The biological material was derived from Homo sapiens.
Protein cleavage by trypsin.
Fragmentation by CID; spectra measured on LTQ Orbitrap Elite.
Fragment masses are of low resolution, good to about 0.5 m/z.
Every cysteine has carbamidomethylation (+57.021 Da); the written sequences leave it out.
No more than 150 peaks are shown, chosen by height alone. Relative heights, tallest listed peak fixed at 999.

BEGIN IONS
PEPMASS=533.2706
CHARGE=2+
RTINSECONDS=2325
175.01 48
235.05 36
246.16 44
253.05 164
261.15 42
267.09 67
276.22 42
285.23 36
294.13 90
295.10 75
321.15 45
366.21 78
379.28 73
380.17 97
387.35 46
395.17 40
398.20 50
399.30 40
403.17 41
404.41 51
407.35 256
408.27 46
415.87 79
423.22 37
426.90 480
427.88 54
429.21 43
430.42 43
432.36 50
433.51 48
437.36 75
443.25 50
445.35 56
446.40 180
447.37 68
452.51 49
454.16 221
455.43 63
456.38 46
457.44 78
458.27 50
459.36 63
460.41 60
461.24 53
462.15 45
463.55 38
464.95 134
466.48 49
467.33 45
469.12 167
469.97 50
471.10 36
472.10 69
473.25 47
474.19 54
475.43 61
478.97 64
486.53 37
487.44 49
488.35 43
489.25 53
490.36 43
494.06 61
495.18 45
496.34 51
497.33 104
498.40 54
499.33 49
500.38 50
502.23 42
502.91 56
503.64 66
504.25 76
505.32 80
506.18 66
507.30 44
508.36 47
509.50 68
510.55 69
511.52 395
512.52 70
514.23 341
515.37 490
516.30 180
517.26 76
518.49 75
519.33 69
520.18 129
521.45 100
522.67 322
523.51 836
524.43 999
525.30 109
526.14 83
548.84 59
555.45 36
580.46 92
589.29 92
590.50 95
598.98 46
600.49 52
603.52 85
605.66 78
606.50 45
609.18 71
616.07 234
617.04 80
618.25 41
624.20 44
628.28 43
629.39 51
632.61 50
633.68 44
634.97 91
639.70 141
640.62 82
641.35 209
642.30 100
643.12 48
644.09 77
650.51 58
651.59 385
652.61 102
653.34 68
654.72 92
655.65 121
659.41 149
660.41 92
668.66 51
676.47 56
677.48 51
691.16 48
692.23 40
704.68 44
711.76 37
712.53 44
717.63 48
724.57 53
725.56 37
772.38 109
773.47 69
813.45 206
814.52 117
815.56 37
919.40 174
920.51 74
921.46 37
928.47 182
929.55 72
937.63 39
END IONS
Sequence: HDYKDIFK (99%)
Mods: none
Monoisotopic mass: 1064.5291 Da
Precursor error: -2.3 ppm
Explained intensity: 21%
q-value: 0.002
Order not fixed by the main ion series: Y3-D5
Assigned peaks: y2+ = 294.13 | y6+ = 813.45 | y7+ = 928.47 | y7++ = 464.95 | b2+ = 253.05 | b5+ = 659.41 | b6+ = 772.38 | b7+ = 919.40 | y4-H2O+ = 504.25 | b2-H2O+ = 235.05 | b5-H2O+ = 641.35 | y3+ or y6++ = 407.35 | precursor-H2O++ = 524.43 | b6+ M+1 = 773.47 | y6+ M+1 = 814.52 | b7+ M+1 = 920.51 | y7+ M+1 = 929.55